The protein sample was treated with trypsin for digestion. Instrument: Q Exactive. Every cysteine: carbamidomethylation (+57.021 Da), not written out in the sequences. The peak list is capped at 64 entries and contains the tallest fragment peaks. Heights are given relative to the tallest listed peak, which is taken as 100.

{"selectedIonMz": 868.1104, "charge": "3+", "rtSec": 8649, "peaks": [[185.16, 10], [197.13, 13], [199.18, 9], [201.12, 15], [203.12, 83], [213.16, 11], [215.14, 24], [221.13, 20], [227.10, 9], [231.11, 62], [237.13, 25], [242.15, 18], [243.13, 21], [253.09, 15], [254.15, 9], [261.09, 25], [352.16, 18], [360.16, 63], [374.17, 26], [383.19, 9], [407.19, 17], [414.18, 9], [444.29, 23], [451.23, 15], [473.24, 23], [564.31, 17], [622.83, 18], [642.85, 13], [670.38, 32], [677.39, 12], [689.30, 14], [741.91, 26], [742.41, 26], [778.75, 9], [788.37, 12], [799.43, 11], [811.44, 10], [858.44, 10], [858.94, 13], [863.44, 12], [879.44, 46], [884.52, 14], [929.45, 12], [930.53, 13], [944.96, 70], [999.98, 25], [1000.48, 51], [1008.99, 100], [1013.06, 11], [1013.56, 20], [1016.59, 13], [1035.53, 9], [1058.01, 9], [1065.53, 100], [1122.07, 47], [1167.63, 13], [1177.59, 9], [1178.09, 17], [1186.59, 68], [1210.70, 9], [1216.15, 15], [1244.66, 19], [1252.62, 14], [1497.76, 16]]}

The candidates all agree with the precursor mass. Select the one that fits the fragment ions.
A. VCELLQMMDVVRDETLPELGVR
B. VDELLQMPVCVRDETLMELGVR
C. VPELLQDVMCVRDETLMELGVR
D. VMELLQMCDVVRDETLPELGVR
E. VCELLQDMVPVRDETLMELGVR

Choose D, VMELLQMCDVVRDETLPELGVR.

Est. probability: 99%
Fragment ions:
ion	m/z
internal TL-H2O	197.13
a2	203.12
internal TL	215.14
internal PE	227.10
b2	231.11
internal LQ	242.15
internal EL	243.13
internal ME	261.09
b3	360.16
internal MEL	374.17
y4	444.29
b4	473.24
y11 2+	642.85
y6	670.38
y13 2+	741.91
y13 2+ isotope	742.41
y14 2+	799.43
y15 2+	879.44
y8	884.52
y16 2+	944.96
y17-H2O 2+	999.98
y17-NH3 2+	1000.48
y17 2+	1008.99
y9	1013.56
y18 2+	1065.53
y19 2+	1122.07
y20-H2O 2+	1177.59
y20-NH3 2+	1178.09
y20 2+	1186.59